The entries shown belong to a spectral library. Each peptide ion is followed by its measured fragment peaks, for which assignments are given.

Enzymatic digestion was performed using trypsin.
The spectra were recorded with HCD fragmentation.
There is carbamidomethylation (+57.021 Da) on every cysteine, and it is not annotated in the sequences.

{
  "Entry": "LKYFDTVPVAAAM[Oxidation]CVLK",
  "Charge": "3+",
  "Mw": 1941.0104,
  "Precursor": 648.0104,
  "mz": [1075.56, 1049.51, 1048.50, 987.51, 986.51, 886.45, 885.45, 879.44, 867.46, 815.44, 808.41, 773.36, 772.36, 761.25, 758.45, 744.41, 737.37, 694.32, 673.37, 666.33, 556.28, 519.30, 494.26, 360.10, 353.22, 346.14, 294.18, 268.17, 260.20, 259.09, 249.16, 245.13, 243.13, 232.14, 231.10, 229.12, 217.14, 217.08, 215.14, 201.12, 199.18, 197.13, 187.14, 185.09, 175.12, 173.13, 171.11, 169.13, 159.09, 156.78, 147.11, 143.12, 141.10, 136.08, 133.09, 130.09, 129.10, 120.08, 118.83, 111.52, 110.07, 102.06, 101.07],
  "relInt": [9, 73, 8, 16, 15, 30, 8, 49, 37, 23, 23, 36, 31, 10, 7, 11, 11, 8, 7, 8, 7, 6, 19, 10, 6, 6, 6, 11, 7, 8, 10, 25, 11, 6, 10, 10, 36, 8, 24, 22, 6, 48, 47, 5, 30, 7, 11, 100, 27, 5, 24, 54, 6, 53, 9, 16, 44, 60, 5, 6, 6, 7, 7],
  "label": ["y(10)", "", "", "", "", "", "", "y(8)", "b(7)", "y(8)-CH4SO", "y(7)", "", "", "", "", "y(7)-CH4SO", "y(6)", "", "y(6)-CH4SO", "y(5)", "", "y(4)", "", "", "", "", "", "PVA internal", "y(2)", "", "", "", "", "", "", "", "", "", "", "", "", "", "", "", "", "", "", "", "", "", "y(1)", "", "", "Y immonium", "", "y(1)-NH3", "y(1)-H2O", "F immonium", "", "", "", "", ""]
}
How sure: high, 99%

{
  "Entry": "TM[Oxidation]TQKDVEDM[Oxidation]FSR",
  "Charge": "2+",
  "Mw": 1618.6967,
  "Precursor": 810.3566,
  "mz": [1371.61, 1142.51, 1078.51, 1014.42, 950.42, 899.39, 874.40, 835.40, 800.32, 778.36, 755.16, 746.36, 686.31, 556.26, 519.19, 492.26, 367.16, 357.25, 349.15, 316.15, 303.68, 258.11, 255.11, 249.09, 245.08, 240.13, 230.11, 214.05, 212.10, 185.09, 175.12, 157.10, 147.11, 141.10, 136.08, 129.10, 101.07],
  "relInt": [12, 34, 50, 50, 77, 19, 12, 17, 19, 100, 43, 39, 15, 39, 12, 33, 18, 20, 11, 11, 38, 18, 12, 59, 11, 19, 39, 20, 14, 22, 40, 12, 10, 10, 20, 44, 10],
  "label": ["y(11)", "y(9)", "y(9)-CH4SO", "y(8)", "y(8)-CH4SO", "y(7)", "", "y(7)-CH4SO", "y(6)", "precursor-CH4SO^2", "", "", "y(11)^2", "y(4)", "", "y(4)-CH4SO", "", "", "", "", "", "", "", "b(2)", "", "", "", "", "", "b(2)-CH4SO", "y(1)", "", "", "", "", "", "Q immonium"]
}
How sure: high, 99%

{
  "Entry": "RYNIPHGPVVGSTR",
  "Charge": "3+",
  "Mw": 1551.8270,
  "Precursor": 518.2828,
  "mz": [1006.54, 935.46, 909.49, 864.43, 849.40, 838.43, 834.42, 810.44, 781.41, 779.33, 777.40, 772.43, 755.41, 753.42, 736.31, 715.41, 685.43, 674.38, 650.29, 648.36, 644.41, 644.35, 618.36, 588.37, 561.30, 547.30, 545.34, 530.27, 520.24, 503.78, 497.28, 490.27, 468.24, 459.33, 444.27, 434.26, 434.22, 432.26, 420.22, 419.72, 411.22, 405.72, 391.21, 386.76, 385.17, 377.21, 369.21, 358.21, 344.98, 343.22, 343.14, 322.68, 320.14, 303.21, 299.06, 298.14, 276.17, 275.21, 274.12, 272.18, 263.10, 262.09, 260.16, 255.15, 254.15, 246.13, 235.12, 235.11, 234.15, 226.16, 226.12, 217.08, 214.61, 207.12, 201.12, 197.13, 187.09, 185.17, 183.11, 175.12, 173.13, 171.11, 170.06, 169.13, 166.06, 159.09, 158.09, 155.08, 149.05, 147.11, 143.12, 136.08, 133.04, 130.09, 130.07, 129.10, 128.11, 127.09, 120.08, 110.07],
  "relInt": [4, 7, 11, 11, 5, 14, 22, 5, 20, 7, 3, 64, 4, 10, 11, 42, 19, 20, 4, 8, 12, 7, 14, 3, 20, 100, 13, 5, 3, 13, 12, 4, 5, 4, 3, 4, 31, 14, 31, 21, 4, 3, 22, 5, 4, 22, 3, 6, 4, 4, 5, 4, 3, 9, 11, 6, 13, 4, 4, 7, 16, 4, 5, 8, 8, 7, 7, 40, 5, 5, 3, 3, 16, 11, 7, 8, 5, 4, 3, 26, 13, 10, 3, 16, 3, 10, 5, 13, 3, 8, 23, 9, 6, 4, 4, 24, 4, 5, 15, 13],
  "label": ["y(10)", "", "y(9)", "", "", "b(7)", "", "a(7)", "b(6)", "", "", "y(8)", "y(8)-NH3", "a(6)", "", "y(7)", "", "", "", "", "", "b(5)", "y(6)", "", "", "b(4)", "", "b(4)-NH3", "", "", "", "", "b(8)^2", "", "", "", "b(3)", "", "y(4)", "b(7)^2", "", "", "b(6)^2", "", "", "", "", "y(7)^2", "", "", "", "b(5)^2", "", "", "", "", "y(2)", "", "", "", "", "", "", "", "GPV internal", "", "PH internal", "", "", "", "", "", "", "PH-CO internal", "", "PV internal", "", "", "", "y(1)", "", "", "", "PV-CO internal", "", "", "y(1)-NH3", "GP internal", "", "", "", "Y immonium", "", "", "", "", "", "GP-CO internal", "", "H immonium"]
}
How sure: high, 99%

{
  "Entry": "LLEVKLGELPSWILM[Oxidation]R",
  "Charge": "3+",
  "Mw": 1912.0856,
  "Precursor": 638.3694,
  "mz": [1266.72, 1217.64, 1153.64, 995.61, 967.58, 918.48, 900.48, 882.53, 854.49, 836.48, 821.43, 769.45, 757.44, 754.58, 754.49, 751.43, 741.45, 734.40, 729.91, 696.47, 670.40, 656.36, 583.38, 548.32, 541.33, 527.32, 523.33, 513.34, 484.32, 470.30, 459.75, 455.29, 452.29, 435.24, 430.23, 428.25, 413.24, 371.24, 371.17, 356.22, 353.16, 322.15, 311.14, 300.16, 283.14, 272.18, 258.16, 252.16, 243.13, 233.16, 229.12, 228.13, 227.18, 215.14, 213.16, 211.14, 201.12, 200.14, 199.18, 197.17, 187.14, 187.11, 187.07, 185.17, 185.13, 185.09, 183.15, 183.11, 175.12, 174.05, 171.11, 159.09, 157.13, 157.10, 156.71, 147.11, 143.12, 136.08, 134.83, 130.09, 130.07, 129.10, 120.08, 110.07, 102.06, 101.07],
  "relInt": [11, 15, 11, 9, 4, 34, 4, 20, 62, 12, 35, 15, 38, 10, 5, 6, 4, 22, 4, 4, 33, 6, 5, 35, 39, 7, 4, 5, 36, 10, 12, 4, 6, 35, 3, 11, 14, 28, 5, 23, 4, 11, 4, 10, 4, 6, 5, 3, 16, 4, 3, 3, 44, 5, 3, 3, 13, 4, 100, 5, 3, 3, 3, 3, 6, 20, 10, 4, 24, 3, 5, 49, 14, 18, 3, 3, 4, 18, 3, 5, 12, 55, 33, 12, 4, 3],
  "label": ["y(11)-CH4SO", "y(10)", "y(10)-CH4SO", "b(9)", "y(8)-CH4SO", "y(7)", "y(7)-H2O", "b(8)", "y(7)-CH4SO", "", "y(6)", "", "y(6)-CH4SO", "", "", "", "", "y(5)", "y(12)^2", "b(6)", "y(5)-CH4SO", "", "b(5)", "y(4)", "", "", "", "", "y(4)-CH4SO", "LEVK internal", "y(7)^2", "b(4)", "", "y(3)", "", "KLGE internal", "LGEL internal", "y(3)-CH4SO", "PSW internal", "b(3)", "PSW-H2O internal", "y(2)", "", "LGE internal", "", "", "y(2)-CH4SO", "", "LE internal", "", "EV internal", "", "b(2)", "LE-CO internal", "", "LP internal", "EV-CO internal", "", "a(2)", "", "", "", "GE internal", "", "", "PS internal", "LP-CO internal", "", "y(1)", "", "LG internal", "W immonium", "", "PS-CO internal", "", "", "LG-CO internal", "", "", "", "", "", "", "", "E immonium", ""]
}
How sure: high, 99%